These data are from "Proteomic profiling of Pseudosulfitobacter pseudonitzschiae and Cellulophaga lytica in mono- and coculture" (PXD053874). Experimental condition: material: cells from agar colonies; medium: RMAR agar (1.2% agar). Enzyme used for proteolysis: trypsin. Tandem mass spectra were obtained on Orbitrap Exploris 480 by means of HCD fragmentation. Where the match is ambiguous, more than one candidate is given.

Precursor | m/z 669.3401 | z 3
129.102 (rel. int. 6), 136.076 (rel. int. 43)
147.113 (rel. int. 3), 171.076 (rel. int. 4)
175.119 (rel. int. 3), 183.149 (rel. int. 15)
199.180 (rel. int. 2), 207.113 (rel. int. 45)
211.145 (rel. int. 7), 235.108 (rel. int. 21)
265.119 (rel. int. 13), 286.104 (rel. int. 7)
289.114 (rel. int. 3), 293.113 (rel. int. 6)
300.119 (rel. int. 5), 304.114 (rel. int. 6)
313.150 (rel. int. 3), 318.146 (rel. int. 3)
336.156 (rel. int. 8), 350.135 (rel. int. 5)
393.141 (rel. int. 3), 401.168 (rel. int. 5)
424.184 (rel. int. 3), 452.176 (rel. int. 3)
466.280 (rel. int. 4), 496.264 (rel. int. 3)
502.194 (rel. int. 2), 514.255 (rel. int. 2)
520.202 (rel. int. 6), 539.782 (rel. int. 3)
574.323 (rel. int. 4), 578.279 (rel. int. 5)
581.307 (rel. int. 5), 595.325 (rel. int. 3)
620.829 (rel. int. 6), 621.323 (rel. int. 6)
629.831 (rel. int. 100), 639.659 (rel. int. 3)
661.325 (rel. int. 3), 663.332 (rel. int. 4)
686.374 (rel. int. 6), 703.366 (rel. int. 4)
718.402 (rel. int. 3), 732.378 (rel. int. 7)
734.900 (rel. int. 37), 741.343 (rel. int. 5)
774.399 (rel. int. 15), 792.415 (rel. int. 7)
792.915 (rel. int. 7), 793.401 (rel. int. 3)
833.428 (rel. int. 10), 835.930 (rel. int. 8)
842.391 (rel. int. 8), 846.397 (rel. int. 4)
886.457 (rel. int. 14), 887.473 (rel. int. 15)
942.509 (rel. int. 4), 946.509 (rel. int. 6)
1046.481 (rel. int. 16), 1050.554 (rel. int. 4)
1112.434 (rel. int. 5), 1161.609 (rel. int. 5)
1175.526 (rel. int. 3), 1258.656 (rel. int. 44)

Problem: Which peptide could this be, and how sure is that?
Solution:
1) AYTSDPIPSQLTHEKYR (prob. 0.99)

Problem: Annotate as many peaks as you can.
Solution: y10^2 629.831, a2 207.113, y10 1258.656, Imm-Y 136.076, y12^2 734.900, b2 235.108, internal PI-CO 183.149, y15^2 886.457, internal YT 265.119, y6 833.428, y14^2 835.930, b3 336.156, y5 732.378, y13^2 M+1 792.915, internal PI 211.145, y13^2 792.415, internal TSD-H2O 286.104, internal TSD 304.114, y7 946.509, y11^2 686.374, y10-NH3^2 621.323, y10-H2O^2 620.829, b5-H2O 520.202, internal TSDP 401.168, internal SDP 300.119, y9^2 581.307, y9 1161.609, precursor-H2O^3 663.332, y3 466.280, y1 175.119, y4 595.325, internal PSQ 313.150, b3-H2O 318.146

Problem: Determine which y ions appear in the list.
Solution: y1, y3, y4, y5, y6, y7, y9, y10, y11, y12, y13, y14 and y15.